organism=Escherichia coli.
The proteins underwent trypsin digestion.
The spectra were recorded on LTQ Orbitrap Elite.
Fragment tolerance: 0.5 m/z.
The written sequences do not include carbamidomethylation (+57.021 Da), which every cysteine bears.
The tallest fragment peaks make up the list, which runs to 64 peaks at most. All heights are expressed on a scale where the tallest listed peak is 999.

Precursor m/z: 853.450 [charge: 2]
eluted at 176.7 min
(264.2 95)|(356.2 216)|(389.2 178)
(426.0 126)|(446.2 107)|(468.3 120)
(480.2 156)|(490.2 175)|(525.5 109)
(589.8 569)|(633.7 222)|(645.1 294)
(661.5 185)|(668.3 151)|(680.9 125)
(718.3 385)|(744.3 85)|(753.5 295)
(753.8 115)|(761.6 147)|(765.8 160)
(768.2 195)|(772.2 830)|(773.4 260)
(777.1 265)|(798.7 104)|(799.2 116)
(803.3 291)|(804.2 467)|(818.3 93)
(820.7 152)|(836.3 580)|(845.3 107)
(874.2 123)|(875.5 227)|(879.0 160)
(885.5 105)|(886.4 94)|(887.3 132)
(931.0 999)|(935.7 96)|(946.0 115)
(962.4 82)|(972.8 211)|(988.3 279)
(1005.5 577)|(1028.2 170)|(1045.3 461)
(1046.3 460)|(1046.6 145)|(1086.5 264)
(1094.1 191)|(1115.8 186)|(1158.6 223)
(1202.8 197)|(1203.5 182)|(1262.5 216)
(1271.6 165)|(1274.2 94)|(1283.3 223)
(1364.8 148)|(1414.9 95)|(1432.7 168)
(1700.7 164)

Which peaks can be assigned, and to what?
m/z 389.2: y3
m/z 803.3: y6
m/z 874.2: y7
m/z 988.3: y8
m/z 1045.3: y9
m/z 1158.6: y10
m/z 1271.6: y11
m/z 661.5: b6
m/z 718.3: b7
m/z 1203.5: b11
m/z 885.5: b9-H2O

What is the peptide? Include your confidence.
GYTLILGNAWNNLEK
Conf.: secure
Also possible: none in contention